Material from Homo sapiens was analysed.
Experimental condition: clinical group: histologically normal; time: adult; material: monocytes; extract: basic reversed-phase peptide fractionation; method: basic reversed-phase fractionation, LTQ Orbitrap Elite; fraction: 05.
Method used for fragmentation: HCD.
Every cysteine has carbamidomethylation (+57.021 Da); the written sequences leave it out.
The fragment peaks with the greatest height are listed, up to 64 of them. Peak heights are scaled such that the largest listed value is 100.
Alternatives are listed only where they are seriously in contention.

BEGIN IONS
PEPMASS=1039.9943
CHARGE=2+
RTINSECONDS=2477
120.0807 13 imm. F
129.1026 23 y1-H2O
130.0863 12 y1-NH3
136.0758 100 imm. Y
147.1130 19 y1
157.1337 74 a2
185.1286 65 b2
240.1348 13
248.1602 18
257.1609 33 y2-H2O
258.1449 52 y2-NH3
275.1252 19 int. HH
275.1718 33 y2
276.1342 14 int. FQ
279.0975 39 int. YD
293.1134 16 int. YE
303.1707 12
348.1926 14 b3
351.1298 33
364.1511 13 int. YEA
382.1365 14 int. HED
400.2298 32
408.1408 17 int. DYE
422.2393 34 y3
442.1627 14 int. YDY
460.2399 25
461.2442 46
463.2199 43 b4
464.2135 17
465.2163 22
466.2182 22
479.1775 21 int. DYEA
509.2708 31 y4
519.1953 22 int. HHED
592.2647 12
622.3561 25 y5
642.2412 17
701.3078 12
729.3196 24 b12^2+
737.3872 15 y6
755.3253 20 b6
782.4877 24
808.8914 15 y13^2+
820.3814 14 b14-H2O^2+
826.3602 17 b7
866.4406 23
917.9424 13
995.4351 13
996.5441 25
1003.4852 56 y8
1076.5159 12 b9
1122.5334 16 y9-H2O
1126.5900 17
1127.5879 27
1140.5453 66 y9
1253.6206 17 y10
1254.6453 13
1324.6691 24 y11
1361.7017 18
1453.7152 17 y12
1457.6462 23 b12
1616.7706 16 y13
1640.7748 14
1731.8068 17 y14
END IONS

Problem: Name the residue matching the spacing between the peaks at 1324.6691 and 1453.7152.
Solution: Observed difference: 129.0461. Matching residue: glutamate (E). Residue mass: 129.0426.

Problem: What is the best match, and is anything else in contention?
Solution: ALYDYEAIHHEDLSFQK
ID confidence: 99%

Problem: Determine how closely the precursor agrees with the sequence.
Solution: Taking 1039.9945 as the calculated m/z, the error equals -0.2 ppm.

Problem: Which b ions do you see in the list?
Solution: b2, b3, b4, b6, b7, b9 and b12.